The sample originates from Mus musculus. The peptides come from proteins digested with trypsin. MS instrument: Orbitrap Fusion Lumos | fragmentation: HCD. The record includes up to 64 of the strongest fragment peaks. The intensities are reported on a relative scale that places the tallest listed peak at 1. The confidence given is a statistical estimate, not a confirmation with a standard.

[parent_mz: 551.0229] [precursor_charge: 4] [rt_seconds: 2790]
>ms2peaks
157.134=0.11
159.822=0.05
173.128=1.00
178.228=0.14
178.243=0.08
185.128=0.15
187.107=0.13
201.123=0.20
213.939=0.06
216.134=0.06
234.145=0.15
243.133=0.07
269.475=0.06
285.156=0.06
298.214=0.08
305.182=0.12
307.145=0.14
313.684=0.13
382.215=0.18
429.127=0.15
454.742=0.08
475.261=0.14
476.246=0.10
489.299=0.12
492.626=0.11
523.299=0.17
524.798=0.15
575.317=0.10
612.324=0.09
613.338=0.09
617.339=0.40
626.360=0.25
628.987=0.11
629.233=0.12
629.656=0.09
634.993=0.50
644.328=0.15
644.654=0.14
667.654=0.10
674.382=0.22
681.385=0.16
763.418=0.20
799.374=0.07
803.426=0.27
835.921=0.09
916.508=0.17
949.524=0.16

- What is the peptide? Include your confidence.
  SLS[+79.9663]DEDLKNAVSVHHALASK, probable; S[+79.9663]LSDEDLKNAVSVHHALASK, unlikely
These differ only in where the modification sits.

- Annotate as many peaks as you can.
  int AL-CO 157.134
a2 173.128
int AL 185.128
int VS 187.107
b2 201.123
y2-H2O 216.134
y2 234.145
int NAV 285.156
y3 305.182
y6^2 313.684
y7^2 382.215
y9^2 475.261
y5 489.299
y10^2 524.798
y12^2 617.339
y6 626.360
b6-H3PO4 629.233
y18^3 667.654
y13^2 681.385
y7 763.418
y9 949.524

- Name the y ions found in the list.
  y2, y3, y5, y6, y7, y9, y10, y12, y13 and y18.

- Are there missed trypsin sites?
  Yes; the enzyme missed 1, after K8.

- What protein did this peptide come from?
  PH and SEC7 domain-containing protein 3 (Psd3, Q2PFD7), residues 825 to 844.